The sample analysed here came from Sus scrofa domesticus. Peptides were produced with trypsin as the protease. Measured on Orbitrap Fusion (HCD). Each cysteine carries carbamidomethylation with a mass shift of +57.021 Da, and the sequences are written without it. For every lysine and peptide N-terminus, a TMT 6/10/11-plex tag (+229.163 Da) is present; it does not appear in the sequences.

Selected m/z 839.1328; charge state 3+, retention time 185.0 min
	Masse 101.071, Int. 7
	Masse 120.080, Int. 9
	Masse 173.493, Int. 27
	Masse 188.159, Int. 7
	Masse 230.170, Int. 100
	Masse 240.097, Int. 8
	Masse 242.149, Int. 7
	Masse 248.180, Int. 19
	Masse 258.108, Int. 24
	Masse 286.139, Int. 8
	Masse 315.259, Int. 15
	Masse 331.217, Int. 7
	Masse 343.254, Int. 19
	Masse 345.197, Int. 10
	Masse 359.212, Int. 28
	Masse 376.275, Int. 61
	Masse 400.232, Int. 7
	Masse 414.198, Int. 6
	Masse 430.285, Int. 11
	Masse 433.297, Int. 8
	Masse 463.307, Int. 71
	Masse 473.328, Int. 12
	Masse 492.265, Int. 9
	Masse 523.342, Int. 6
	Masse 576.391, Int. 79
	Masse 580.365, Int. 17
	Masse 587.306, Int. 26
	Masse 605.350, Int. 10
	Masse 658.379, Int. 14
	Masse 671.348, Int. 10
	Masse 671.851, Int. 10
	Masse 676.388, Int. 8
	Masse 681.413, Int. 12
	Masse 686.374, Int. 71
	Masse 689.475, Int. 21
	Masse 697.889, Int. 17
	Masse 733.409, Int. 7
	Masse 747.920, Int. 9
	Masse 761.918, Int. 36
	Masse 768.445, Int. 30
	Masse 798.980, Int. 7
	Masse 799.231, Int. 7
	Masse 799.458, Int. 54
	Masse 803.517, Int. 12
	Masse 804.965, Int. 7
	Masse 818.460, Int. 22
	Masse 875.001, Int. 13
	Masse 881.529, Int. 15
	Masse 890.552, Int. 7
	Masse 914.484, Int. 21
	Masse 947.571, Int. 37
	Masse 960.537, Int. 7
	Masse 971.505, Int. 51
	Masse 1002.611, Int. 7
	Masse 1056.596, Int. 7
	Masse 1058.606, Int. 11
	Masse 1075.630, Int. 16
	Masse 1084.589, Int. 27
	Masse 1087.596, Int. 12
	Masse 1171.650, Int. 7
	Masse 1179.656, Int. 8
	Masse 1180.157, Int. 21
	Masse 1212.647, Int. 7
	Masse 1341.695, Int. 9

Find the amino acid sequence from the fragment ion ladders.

The precursor is at m/z 839.1328, its charge is 3+, and its neutral mass is 2514.377 Da.

Starting from water plus a proton (19.018), the y series reads from the C-terminus:
y1 376.275: +357.257 = K(+229.16)
y2 463.307: +87.032 = S
y3 576.391: +113.084 = L/I
y4 689.475: +113.084 = L/I
y5 803.517: +114.042 = N
y6 890.552: +87.035 = S
y7 947.571: +57.019 = G
y8 1075.630: +128.059 = Q
MH+ exceeds the last y ion by 1439.75, corresponding to an unresolved gap

With a proton (1.007) as the starting point, the b ladder from the N-terminus reads:
b1 359.212: +358.205 = E with the terminal +229.16
b3 587.306: +228.094 = possibly D + L/I, or E + V, or M + P, or N + N (order not shown)
b4 686.374: +99.068 = V
b5 799.458: +113.084 = L/I
b6 914.484: +115.026 = possibly D
b7 971.505: +57.021 = G
b8 1084.589: +113.084 = L/I
b9 1212.647: +128.058 = Q
b10 1341.695: +129.048 = E

Across the two ladders, b 1341.695 to the complement of y 1075.630: 99.07 = V

These steps get as far as E[228.094]VL[115.026]GLQEVQGSNLLSK, leaving the gaps open. L stands for leucine or isoleucine, which have the same mass.

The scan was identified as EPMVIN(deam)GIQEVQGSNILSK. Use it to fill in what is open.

228.094: PM, 228.093 by calculation
115.026: N(deam), 115.027 by calculation
The peptide's calculated mass is 2514.377 Da.

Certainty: high
Matched peaks:
y1	376.275
y2	463.307
y3	576.391
y4	689.475
y5	803.517
y6	890.552
y7	947.571
y8	1075.630
b1	359.212
b3	587.306
b4	686.374
b5	799.458
b6	914.484
b7	971.505
b8	1084.589
b9	1212.647
b10	1341.695
y8-NH3	1058.606
a1	331.217
a4	658.379
a8	1056.596
int(QE-H2O)	240.097
int(IQ)	242.149
int(QE)	258.108
int(IN(deam)G)	286.139
int(N(deam)GIQ)	414.198
immonium Q	101.071
intact tag	230.170